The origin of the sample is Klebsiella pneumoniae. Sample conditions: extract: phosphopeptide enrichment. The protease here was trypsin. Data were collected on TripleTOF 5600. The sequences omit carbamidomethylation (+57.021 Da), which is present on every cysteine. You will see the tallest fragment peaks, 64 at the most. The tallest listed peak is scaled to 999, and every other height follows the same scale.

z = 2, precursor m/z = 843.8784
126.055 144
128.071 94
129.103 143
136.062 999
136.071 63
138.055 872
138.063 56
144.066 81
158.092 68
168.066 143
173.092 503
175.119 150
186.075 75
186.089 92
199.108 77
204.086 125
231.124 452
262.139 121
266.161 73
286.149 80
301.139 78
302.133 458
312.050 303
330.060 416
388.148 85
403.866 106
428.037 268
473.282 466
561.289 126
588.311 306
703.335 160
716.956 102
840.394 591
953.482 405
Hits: {"NADSCSVIHDDALNR": "99%"}
Chemical formula: C66H107N23O27S
Theoretical neutral mass: 1685.7427 Da
Error: -0.3 ppm
Bond coverage: 8 of 14
Specificity: one end was not made by the enzyme
Annotated peaks: {"840.39": "y7", "473.28": "y4", "953.48": "y8", "588.31": "y5", "703.34": "y6", "175.12": "y1", "561.29": "y10-H2O 2+", "186.09": "b2", "388.15": "b4", "158.09": "a2"}